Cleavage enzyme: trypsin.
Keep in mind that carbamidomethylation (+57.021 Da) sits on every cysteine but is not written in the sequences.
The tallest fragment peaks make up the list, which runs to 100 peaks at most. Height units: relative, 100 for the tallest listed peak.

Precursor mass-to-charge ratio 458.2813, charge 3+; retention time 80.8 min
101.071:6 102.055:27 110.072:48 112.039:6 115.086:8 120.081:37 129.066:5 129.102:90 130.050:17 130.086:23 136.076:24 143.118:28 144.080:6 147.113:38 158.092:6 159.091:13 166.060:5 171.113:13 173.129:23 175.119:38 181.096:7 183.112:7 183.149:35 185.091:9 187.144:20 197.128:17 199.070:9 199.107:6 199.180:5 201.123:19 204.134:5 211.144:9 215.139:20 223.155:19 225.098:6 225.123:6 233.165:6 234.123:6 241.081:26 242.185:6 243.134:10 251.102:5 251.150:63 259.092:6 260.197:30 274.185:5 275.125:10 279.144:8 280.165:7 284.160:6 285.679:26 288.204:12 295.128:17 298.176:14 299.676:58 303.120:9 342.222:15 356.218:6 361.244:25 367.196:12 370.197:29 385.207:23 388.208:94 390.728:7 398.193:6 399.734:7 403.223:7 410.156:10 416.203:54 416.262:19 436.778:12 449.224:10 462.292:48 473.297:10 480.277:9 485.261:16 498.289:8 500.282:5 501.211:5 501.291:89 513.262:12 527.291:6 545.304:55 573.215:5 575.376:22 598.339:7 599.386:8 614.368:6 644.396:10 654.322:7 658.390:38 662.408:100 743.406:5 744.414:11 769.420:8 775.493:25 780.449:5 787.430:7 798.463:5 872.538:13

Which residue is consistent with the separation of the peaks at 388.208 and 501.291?
The separation is 113.083, consistent with leucine or isoleucine (L/I) at residue mass 113.084.

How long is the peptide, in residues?
Number of residues: 12.

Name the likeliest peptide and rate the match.
LHHLPLSLTTLK
Confidence: 99%
Other candidates: none found

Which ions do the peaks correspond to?
147.113 = y(1) | 260.197 = y(2) | 361.244 = y(3) | 462.292 = y(4) | 575.376 = y(5) | 662.408 = y(6) | 775.493 = y(7) | 872.538 = y(8) | 436.778 = y(8)^2 | 251.150 = b(2) | 388.208 = b(3) | 501.291 = b(4) | 598.339 = b(5) | 299.676 = b(5)^2 | 356.218 = b(6)^2 | 798.463 = b(7) | 399.734 = b(7)^2 | 129.102 = y(1)-H2O | 130.086 = y(1)-NH3 | 242.185 = y(2)-H2O | 644.396 = y(6)-H2O | 370.197 = b(3)-H2O | 780.449 = b(7)-H2O | 390.728 = b(7)-H2O^2 | 223.155 = a(2) | 473.297 = a(4) | 173.129 = int. LS-CO | 183.112 = int. LS-H2O | 183.149 = int. LP-CO | 187.144 = int. LT-CO | 197.128 = int. LT-H2O | 201.123 = int. LS | 211.144 = int. LP | 215.139 = int. LT | 275.125 = int. HH | 280.165 = int. PLS-H2O | 298.176 = int. PLS | 485.261 = int. HHLP | 110.072 = imm. H

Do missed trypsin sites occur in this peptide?
Zero missed sites.

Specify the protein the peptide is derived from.
Leucine-rich repeat-containing protein 1 (Lrrc1, Q80VQ1), residues 370 to 381.

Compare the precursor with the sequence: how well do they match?
Compared with the calculated m/z (458.2819), the error amounts to -1.3 ppm.

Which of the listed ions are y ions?
y1, y2, y3, y4, y5, y6, y7 and y8.